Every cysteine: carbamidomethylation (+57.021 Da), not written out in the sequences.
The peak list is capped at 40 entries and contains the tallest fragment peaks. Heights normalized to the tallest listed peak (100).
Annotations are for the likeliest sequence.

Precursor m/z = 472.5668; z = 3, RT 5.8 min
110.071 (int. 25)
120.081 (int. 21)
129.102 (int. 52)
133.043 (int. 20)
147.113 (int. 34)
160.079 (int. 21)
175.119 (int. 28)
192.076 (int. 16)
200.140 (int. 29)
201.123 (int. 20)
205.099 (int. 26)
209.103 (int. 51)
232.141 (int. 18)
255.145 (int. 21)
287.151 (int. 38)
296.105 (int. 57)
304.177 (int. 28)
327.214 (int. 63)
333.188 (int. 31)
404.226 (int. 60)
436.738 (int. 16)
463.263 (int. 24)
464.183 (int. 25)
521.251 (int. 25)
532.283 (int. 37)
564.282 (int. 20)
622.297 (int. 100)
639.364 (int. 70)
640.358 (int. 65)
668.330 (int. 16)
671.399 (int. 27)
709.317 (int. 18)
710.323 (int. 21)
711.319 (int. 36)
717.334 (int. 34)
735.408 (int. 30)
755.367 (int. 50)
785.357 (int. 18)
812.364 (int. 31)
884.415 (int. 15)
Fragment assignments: 175.119 -> y1 +R, 232.141 -> y2 +G, 333.188 -> y3 +T, 404.226 -> y4 +A, 532.283 -> y5 +Q, 327.214 -> b3 +RGI, 755.367 -> b7, 884.415 -> b8 +E
Sequence: RGIPTDDEQATGR
Confidence: secure, 99%
Elemental formula: C56H94N20O23 | Intensity explained: 23% | Cleavages seen: 7 of 12 | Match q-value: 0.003 | From protein: Cytochrome c oxidase subunit 5B, mitochondrial (SMAX5B_008539, A0A2U9CF52) | Residues: 105-117 | Taxon: Scophthalmus maximus | Peptide ends: one end was not made by the enzyme

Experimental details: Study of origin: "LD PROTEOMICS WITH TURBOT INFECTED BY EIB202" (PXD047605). Sample species: Scophthalmus maximus. The protease used was trypsin. MS2 spectra: HCD, acquired on Q Exactive HF.